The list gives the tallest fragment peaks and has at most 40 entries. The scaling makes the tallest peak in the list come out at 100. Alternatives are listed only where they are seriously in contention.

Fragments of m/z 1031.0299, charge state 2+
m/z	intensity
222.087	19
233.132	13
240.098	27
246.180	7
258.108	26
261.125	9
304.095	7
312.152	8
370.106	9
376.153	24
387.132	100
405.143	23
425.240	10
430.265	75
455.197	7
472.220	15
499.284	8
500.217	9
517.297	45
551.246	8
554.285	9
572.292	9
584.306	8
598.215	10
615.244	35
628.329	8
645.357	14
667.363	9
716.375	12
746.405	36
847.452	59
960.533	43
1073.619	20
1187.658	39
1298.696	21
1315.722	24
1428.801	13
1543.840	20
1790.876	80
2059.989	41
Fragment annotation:
  246.18 y2+ +VK
  430.27 y4+ +PS
  517.30 y5+ +S
  645.36 y6+ +Q
  746.41 y7+ +T
  847.45 y8+ +T
  960.53 y9+ +L
  1073.62 y10+ +L
  1187.66 y11+ +N
  1315.72 y12+ +Q
  1428.80 y13+ +L
  1543.84 y14+ +D
  258.11 b2+ +EQ
  405.14 b3+ +M(ox)
  499.28 y5-H2O+
  628.33 y6-NH3+
  1298.70 y12-NH3+
  240.10 b2-H2O+
  387.13 b3-H2O+
  500.22 b4-H2O+
  615.24 b5-H2O+
  233.13 internal-M(ox)I-CO
  261.13 internal-M(ox)I
  376.15 internal-M(ox)ID
Sequences that fit: {"EQM(ox)IDLQNLLTTQSPSVK": "99%"}
Monoisotopic mass: 2060.0460 Da
Precursor error: -0.4 ppm
Cleavages seen: 14 of 17
Precursor neutral mass: 2060.045 Da
Order not fixed by the main ion series: E1-Q2, P15-S16, V17-K18

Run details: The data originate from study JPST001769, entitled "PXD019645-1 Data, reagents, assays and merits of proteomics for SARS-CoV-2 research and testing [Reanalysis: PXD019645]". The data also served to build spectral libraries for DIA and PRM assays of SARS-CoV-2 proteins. The protein sample was treated with trypsin for digestion. The instrument was Orbitrap Fusion Lumos.